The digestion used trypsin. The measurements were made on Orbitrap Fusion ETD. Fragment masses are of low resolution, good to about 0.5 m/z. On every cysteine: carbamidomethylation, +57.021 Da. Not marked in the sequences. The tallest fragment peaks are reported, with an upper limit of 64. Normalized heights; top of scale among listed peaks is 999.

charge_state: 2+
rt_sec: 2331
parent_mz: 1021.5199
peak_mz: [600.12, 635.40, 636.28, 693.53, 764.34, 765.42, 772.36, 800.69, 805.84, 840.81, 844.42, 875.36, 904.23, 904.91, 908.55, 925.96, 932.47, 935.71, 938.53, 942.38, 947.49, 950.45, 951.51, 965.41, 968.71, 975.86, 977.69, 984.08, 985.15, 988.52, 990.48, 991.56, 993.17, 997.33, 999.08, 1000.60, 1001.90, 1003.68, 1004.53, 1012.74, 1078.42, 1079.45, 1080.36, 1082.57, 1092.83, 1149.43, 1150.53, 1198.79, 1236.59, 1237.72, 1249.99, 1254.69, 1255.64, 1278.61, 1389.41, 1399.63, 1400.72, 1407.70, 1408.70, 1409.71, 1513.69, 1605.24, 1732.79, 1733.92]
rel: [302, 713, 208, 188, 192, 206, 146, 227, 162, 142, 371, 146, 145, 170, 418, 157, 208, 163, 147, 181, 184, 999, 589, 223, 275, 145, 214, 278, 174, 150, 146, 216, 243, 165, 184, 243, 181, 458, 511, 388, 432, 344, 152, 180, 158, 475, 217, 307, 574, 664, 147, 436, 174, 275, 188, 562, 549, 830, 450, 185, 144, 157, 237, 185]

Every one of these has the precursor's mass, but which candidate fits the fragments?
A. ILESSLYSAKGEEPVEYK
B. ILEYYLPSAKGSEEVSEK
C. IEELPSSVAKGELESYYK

Option A, ILESSLYSAKGEEPVEYK.

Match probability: 0.99
Explained peaks:
ion	m/z
y8	950.45
b13	1407.70
y5	635.40
y8+i	951.51
y11	1236.59
y12	1399.63
y12+i	1400.72
y10	1149.43
b13+i	1408.70
y9	1078.42
y16^2	908.55
precursor-H2O^2	1012.74
y9+i	1079.45
b12	1278.61
b16	1732.79
y10+i	1150.53
y8-H2O	932.47
y5+i	636.28
y6	764.34
b16+i	1733.92
y7-H2O or b8-H2O	875.36